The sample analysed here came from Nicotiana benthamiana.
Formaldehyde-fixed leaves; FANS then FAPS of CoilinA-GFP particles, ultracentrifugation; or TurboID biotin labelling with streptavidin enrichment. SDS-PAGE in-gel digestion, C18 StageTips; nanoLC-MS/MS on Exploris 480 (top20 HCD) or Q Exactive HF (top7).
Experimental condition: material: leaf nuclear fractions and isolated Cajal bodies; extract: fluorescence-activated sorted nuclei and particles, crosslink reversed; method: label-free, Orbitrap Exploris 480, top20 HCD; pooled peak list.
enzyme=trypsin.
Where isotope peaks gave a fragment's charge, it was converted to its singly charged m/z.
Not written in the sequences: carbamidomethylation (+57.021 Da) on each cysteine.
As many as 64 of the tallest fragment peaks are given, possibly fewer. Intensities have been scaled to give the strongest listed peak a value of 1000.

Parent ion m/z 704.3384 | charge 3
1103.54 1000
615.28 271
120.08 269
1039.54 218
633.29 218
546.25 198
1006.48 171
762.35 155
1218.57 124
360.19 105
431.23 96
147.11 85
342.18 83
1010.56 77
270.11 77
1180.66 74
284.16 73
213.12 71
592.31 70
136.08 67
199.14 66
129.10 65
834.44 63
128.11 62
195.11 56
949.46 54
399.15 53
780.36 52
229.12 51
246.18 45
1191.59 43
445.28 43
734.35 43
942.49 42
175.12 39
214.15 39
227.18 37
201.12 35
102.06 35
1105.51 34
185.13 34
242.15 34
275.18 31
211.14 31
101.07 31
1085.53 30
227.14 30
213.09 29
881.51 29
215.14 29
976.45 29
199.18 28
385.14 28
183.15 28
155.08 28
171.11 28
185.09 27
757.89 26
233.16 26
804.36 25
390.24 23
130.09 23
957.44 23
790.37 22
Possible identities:
1. [Delta:H(2)C(2)]-VSFADSFIDPGDEIM[Oxidation]AQVK, 0.90
Modifications: an acetaldehyde adduct on the N-terminus and oxidation on M15
Theoretical neutral mass: 2109.9929 Da
Mass error: +0.2 ppm
Cleavages seen: 15 of 18
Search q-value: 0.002
Fragment assignments:
1103.54 1000 [y10]
615.28 271 [b6-H2O]
120.08 269 [imm F]
1039.54 218 [y10-CH4SO]
633.29 218 [b6]
546.25 198 [b5]
1006.48 171 [y9]
762.35 155 [b7-H2O]
1218.57 124 [y11]
360.19 105 [b3]
431.23 96 [b4]
147.11 85 [y1]
342.18 83 [b3-H2O]
1010.56 77 [?]
270.11 77 [internal-DPG]
1180.66 74 [?]
284.16 73 [?]
213.12 71 [b2]
592.31 70 [y5]
136.08 67 [?]
199.14 66 [?]
129.10 65 [y1-H2O]
834.44 63 [y7]
128.11 62 [?]
195.11 56 [b2-H2O]
949.46 54 [y8]
399.15 53 [internal-PGDE]
780.36 52 [b7]
229.12 51 [internal-ID]
246.18 45 [y2]
1191.59 43 [?]
445.28 43 [y4]
734.35 43 [?]
942.49 42 [y9-CH4SO]
175.12 39 [?]
214.15 39 [?]
227.18 37 [?]
201.12 35 [internal-ID-CO]
102.06 35 [imm E]
1105.51 34 [b10]
185.13 34 [a2]
242.15 34 [?]
275.18 31 [?]
211.14 31 [?]
101.07 31 [imm Q]
1085.53 30 [y10-H2O]
227.14 30 [?]
213.09 29 [internal-DP]
881.51 29 [?]
215.14 29 [?]
976.45 29 [?]
199.18 28 [?]
385.14 28 [internal-DPGD]
183.15 28 [?]
155.08 28 [internal-PG]
171.11 28 [?]
185.09 27 [internal-DP-CO]
757.89 26 [?]
233.16 26 [?]
804.36 25 [?]
390.24 23 [?]
130.09 23 [y1-NH3]
957.44 23 [?]
790.37 22 [?]